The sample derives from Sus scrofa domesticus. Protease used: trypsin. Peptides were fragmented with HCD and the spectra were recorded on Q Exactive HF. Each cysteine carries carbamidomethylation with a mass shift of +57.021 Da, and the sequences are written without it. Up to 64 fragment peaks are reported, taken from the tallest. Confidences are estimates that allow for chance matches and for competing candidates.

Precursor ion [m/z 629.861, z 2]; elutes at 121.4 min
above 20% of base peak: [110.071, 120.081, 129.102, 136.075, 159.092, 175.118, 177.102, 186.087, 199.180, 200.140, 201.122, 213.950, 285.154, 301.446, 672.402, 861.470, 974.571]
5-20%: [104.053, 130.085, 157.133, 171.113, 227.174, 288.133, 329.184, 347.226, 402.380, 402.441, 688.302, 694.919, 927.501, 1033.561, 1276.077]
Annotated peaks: {"129.102": "y1-H2O", "130.085": "y1-NH3", "159.092": "imm W", "186.087": "b2", "285.154": "b3", "347.226": "y3", "861.470": "y7", "974.571": "y8"}
Top candidate: ANVLNTWISLK (0.90)
PTMs: none; Formula: C58H95N15O16; Calculated mass: 1257.7081 Da; Cleavages seen: 4 of 10; Observed mass: 1257.707 Da